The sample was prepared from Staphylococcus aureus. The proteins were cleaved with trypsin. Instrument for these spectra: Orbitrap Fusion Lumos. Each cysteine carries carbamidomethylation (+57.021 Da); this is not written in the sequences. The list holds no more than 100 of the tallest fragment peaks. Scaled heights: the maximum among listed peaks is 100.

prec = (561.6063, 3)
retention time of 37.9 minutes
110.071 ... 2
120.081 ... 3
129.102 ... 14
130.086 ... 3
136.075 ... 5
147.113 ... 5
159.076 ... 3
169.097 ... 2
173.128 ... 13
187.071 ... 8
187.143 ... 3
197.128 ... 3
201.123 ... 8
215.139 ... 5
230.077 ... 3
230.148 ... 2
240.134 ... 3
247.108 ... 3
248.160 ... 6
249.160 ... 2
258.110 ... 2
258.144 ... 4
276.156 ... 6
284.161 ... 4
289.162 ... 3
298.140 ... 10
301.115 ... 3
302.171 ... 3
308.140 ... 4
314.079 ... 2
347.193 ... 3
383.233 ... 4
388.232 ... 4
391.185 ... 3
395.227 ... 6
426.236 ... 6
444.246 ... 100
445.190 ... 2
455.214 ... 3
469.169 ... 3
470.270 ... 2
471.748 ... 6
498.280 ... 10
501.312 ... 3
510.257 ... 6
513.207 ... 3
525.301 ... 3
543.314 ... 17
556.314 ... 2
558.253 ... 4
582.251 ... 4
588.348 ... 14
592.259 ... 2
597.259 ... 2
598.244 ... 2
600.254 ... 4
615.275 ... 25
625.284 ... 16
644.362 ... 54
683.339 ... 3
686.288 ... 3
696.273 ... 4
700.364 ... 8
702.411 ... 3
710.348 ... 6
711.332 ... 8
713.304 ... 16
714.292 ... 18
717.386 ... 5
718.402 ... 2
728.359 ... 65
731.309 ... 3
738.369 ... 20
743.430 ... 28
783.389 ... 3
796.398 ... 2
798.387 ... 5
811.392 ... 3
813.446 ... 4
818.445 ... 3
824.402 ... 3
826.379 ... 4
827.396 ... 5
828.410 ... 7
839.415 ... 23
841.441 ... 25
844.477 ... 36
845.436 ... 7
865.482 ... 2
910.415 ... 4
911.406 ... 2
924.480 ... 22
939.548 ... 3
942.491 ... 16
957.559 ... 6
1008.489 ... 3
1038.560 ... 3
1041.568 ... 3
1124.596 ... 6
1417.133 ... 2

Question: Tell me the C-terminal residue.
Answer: K, lysine.

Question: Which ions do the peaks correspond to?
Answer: 147.113 (y1) | 248.160 (y2) | 395.227 (y3) | 510.257 (y4) | 625.284 (y5) | 738.369 (y6) | 839.415 (y7) | 731.309 (b6) | 129.102 (y1-18) | 130.086 (y1-17) | 230.148 (y2-18) | 513.207 (b4-17) | 713.304 (b6-18) | 714.292 (b6-17) | 826.379 (b7-18) | 110.071 (immonium H) | 120.081 (immonium F) | 136.075 (immonium Y)

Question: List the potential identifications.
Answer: QYTHSNITLDDFTK (near certain, 99%)
Probably mixed in: KEGNEGLLTVTVPAEK, charge 3, m/z 562.31; its peaks: 258.144 (b2) | 276.156 (y2) | 347.193 (y3) | 444.246 (y4) | 543.314 (y5) | 558.253 (b5) | 615.275 (b6) | 644.362 (y6) | 728.359 (b7) | 743.430 (y7) | 841.441 (b8) | 844.477 (y8) | 942.491 (b9) | 957.559 (y9)